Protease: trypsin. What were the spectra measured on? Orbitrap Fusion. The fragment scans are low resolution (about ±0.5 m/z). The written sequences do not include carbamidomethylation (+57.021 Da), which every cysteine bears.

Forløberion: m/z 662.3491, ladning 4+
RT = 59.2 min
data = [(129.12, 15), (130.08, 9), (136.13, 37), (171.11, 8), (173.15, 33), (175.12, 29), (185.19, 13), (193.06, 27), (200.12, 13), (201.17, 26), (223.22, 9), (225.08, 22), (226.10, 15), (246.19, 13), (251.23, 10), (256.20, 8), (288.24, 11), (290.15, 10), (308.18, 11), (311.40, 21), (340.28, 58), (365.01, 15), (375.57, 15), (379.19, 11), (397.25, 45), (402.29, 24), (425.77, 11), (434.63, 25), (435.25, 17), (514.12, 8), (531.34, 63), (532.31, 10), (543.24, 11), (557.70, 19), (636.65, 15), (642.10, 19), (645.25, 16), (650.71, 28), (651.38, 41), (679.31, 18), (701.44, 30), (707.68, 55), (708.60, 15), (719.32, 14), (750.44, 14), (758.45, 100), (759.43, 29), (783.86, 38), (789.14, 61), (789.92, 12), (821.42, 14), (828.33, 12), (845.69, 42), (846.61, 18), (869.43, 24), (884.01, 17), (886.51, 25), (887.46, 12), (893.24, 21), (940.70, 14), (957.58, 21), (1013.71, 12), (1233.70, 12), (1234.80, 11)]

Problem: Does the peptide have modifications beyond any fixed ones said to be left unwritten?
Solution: None.

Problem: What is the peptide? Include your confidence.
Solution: HSTAPQGAALQTHIYLAQGGLENLR
Estimated confidence: almost certain, 99%
Not ruled out: none close

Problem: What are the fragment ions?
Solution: y7 758.45, y4 531.34, b15 2+ 789.14, b7 2+ 340.28, b14 2+ 707.68, b4 397.25, b16 2+ 845.69, imm Y 136.13, y6 701.44, y1 175.12, y7 13C 759.43, y8 886.51, y3 402.29, b2 225.08, y9 957.58, b13-H2O 2+ 642.10, b7 679.31, b8 750.44, b9 821.42, y8 13C 887.46, y11 1233.70, y11 13C 1234.80, y2 288.24, b4-H2O 379.19, b3-H2O 308.18, y4 13C 532.31

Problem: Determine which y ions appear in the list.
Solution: y1, y2, y3, y4, y6, y7, y8, y9 and y11.